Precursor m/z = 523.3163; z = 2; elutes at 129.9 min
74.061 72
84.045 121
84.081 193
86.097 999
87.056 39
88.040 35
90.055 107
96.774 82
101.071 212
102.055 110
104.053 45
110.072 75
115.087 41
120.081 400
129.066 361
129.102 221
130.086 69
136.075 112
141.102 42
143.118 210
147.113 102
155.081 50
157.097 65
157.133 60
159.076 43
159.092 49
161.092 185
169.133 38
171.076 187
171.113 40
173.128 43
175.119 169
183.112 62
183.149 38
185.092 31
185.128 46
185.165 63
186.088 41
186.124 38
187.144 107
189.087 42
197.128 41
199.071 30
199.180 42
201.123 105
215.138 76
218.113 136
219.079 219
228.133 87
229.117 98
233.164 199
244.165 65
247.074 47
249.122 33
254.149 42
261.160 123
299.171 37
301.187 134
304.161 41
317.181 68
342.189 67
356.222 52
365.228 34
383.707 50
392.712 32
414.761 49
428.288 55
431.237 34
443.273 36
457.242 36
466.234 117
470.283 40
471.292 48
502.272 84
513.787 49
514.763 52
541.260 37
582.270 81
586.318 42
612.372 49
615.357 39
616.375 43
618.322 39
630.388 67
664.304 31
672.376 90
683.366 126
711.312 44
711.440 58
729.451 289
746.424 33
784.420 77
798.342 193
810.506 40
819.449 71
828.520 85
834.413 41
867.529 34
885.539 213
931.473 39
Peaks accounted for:
90.06  y1
161.09  y2
218.11  y3
317.18  y4
428.29  b4
630.39  b6
729.45  b7
365.23  b7 2+
828.52  b8
414.76  b8 2+
885.54  b9
443.27  b9 2+
299.17  y4-H2O
612.37  b6-H2O
711.44  b7-H2O
356.22  b7-H2O 2+
810.51  b8-H2O
867.53  b9-H2O
470.28  b10-NH3 2+
228.13  int. VGA
74.06  immonium T
84.08  immonium K-NH3
86.10  immonium L/I
Sequence: KSVITTVVGAA
Reliability: 99%
Other possibilities: n/a
PTMs: none; Elemental formula: C46H84N12O15; Bond coverage: 6 of 10; Measured neutral mass: 1044.618 Da; Cleavage: one end was not made by the enzyme; Residues the ladder does not order: K1-I4

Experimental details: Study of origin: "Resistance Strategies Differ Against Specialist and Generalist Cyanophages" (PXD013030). Recorded for this sample: organism: Synechococcus; treatment: cyanophage infection. Protein digestion was performed with trypsin. Recorded with HCD fragmentation (instrument: Q Exactive).